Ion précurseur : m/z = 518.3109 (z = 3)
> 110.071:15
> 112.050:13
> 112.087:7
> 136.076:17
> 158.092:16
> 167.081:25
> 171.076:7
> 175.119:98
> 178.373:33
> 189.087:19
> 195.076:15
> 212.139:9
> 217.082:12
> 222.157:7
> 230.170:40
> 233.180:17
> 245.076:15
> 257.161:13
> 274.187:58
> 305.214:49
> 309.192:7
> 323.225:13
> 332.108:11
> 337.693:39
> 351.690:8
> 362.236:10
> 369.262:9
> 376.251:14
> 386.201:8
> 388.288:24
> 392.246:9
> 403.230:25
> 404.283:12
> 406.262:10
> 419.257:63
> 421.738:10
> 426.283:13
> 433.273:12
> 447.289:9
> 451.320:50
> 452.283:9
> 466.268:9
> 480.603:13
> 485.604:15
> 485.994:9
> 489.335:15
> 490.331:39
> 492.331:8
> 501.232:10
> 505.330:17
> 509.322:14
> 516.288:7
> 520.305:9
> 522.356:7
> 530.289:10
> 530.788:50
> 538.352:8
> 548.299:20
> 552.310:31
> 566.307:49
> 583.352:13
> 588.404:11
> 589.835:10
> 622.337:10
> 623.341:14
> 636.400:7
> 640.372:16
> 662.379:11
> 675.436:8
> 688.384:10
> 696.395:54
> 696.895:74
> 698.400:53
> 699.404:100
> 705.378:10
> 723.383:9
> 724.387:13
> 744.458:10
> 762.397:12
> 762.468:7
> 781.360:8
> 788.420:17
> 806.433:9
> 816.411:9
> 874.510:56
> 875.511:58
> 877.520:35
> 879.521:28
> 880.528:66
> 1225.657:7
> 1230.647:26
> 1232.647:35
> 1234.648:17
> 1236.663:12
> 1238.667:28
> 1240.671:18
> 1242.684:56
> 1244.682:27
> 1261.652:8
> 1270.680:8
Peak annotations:
mz,ion
175.119,y1
274.187,y2
516.288,y4
351.690,y5++
816.411,y6
369.262,b1++
426.283,b2++
583.352,b4++
640.372,b5++
158.092,y1-NH3
257.161,y2-NH3
112.087,imm R-NH3
305.214,intact tag
Possible sequences: {"[TMTpro]-K[TMTpro]NWQNVR": "90%"}
Modified residues: a TMTpro tag on the N-terminus and a TMTpro tag on K1
Calculated mass: 1551.9131 Da
Precursor mass error: -1.4 ppm
Share of listed intensity explained: 15%
Bonds covered: 6 of 6
Measured neutral mass: 1551.911 Da
Residues whose order the peaks leave open: none

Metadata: Sample organism: Mus musculus. Mouse pancreas tissue from a KRAS G12D PanIN model was analysed to study the role of BCKDK and BCKDH complex loss in pancreatic neoplasia. Phosphopeptides were enriched and quantified with TMT 16-plex labelling. The sample: material: pancreas tissue; extract: phosphopeptide enrichment (Fe-NTA). The digest was prepared with trypsin. Acquisition details: instrument Orbitrap Fusion Lumos, fragmentation HCD.